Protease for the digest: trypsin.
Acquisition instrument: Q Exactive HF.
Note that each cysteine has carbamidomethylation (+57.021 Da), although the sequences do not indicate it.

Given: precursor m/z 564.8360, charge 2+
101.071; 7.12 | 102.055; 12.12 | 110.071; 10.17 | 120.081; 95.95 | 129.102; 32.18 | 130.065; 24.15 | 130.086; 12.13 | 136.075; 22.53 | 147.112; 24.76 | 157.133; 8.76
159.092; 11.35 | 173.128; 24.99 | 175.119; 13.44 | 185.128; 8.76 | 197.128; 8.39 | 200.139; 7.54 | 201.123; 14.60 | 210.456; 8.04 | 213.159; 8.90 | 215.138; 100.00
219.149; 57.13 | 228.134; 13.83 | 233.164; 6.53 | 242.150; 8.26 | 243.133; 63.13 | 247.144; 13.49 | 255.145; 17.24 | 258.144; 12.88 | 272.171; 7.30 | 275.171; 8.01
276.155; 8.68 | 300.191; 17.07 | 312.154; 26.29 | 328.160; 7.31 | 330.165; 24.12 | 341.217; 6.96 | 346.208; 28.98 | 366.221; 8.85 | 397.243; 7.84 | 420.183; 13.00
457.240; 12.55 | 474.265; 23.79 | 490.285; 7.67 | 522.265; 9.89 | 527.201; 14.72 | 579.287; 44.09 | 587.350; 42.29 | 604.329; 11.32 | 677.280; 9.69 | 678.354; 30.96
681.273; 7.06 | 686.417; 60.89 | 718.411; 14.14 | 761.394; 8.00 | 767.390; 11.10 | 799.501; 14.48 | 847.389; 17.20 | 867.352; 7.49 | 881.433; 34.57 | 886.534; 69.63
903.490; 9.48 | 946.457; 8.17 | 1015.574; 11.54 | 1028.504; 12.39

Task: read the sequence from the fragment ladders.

The 2+ precursor ion, m/z 564.8360, has neutral mass 1127.657 Da.

y ladder (C-terminus first), start = water + proton (19.018):
y1 147.112: +128.094 = K
y2 275.171: +128.059 = Q
y3 346.208: +71.037 = A
y4 474.265: +128.057 = Q
y5 587.350: +113.085 = L/I
y6 686.417: +99.067 = V
y7 799.501: +113.084 = L/I
y8 886.534: +87.033 = S
y9 1015.574: +129.040 = E
Last y ion to whole peptide (MH+): 113.09 = L/I

Start at 1.007 (a proton) and follow the b series from the N-terminus:
b2 243.133: +242.126 = a gap that fits E + L/I, or K + N (order open)
b3 330.165: +87.032 = S

Match: LESIVLQAQK, calculated mass 1127.655 Da. Note that the steps do not separate L from I.

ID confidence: 99%
Fragment annotation: 101.071: Q immonium | 102.055: E immonium | 129.102: y1-H2O | 130.086: y1-NH3 | 147.112: y1 | 173.128: internal SI-CO | 201.123: internal SI | 213.159: internal IV | 215.138: a2 | 242.150: internal LQ | 243.133: b2 | 258.144: y2-NH3 | 275.171: y2 | 300.191: internal SIV | 312.154: b3-H2O | 328.160: internal QAQ | 330.165: b3 | 341.217: internal VLQ | 346.208: y3 | 457.240: y4-NH3 | 474.265: y4 | 587.350: y5 | 686.417: y6 | 799.501: y7 | 886.534: y8 | 1015.574: y9
Likely also present: VFNYNTLEK/2 at m/z 564.29, with 247.144: b2 | 276.155: y2 | 490.285: y4 | 604.329: y5 | 767.390: y6 | 881.433: y7 | 1028.504: y8